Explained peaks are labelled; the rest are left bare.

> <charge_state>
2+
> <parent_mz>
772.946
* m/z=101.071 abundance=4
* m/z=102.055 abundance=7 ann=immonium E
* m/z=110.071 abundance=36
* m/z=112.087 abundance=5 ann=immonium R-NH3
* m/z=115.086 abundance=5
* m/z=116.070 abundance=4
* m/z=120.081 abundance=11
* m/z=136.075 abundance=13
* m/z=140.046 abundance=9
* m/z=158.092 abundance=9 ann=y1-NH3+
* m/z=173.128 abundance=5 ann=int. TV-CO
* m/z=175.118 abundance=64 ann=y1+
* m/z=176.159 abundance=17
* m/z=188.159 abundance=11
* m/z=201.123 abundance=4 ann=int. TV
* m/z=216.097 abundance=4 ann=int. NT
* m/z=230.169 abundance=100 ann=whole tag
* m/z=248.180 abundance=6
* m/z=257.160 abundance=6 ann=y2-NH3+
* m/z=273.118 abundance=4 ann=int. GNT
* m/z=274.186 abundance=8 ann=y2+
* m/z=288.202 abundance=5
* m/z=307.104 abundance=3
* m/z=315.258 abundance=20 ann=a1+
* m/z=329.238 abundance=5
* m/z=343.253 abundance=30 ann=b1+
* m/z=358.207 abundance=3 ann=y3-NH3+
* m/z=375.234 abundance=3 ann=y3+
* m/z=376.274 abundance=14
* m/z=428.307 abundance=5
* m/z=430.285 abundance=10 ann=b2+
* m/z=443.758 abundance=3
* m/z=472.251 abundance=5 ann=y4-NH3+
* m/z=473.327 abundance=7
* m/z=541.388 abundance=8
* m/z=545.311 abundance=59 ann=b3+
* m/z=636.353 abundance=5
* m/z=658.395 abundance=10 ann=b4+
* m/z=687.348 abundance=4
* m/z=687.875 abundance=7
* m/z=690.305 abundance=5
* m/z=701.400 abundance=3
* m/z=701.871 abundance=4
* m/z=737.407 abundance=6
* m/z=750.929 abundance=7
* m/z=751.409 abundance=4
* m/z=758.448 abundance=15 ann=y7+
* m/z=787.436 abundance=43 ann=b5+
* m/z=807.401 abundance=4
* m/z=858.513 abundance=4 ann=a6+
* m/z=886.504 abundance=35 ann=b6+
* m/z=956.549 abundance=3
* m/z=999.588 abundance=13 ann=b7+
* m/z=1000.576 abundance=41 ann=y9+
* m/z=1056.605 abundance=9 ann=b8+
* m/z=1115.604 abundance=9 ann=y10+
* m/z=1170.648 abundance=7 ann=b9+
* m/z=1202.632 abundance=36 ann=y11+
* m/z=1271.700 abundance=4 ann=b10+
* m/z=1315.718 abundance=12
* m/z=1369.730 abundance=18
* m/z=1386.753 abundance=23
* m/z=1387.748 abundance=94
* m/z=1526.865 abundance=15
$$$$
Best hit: (tmt)-LSDIEVLGNTVR
Confidence: 99%
Other contenders: none
Modifications: a TMT 6/10/11-plex tag on the N-terminus; Chemical formula: C64[13C]4H118N17[15N]O22; Monoisotopic mass: 1543.8773 Da; Matched intensity: 60%; Cleavages seen: 11 of 11; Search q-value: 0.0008; Observed mass: 1543.877 Da

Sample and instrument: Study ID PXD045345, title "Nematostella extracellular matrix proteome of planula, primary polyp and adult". The specimen is from Nematostella vectensis. The sample: material: decellularized mesoglea (extracellular matrix). Proteolytic enzyme: trypsin. Run on Q Exactive.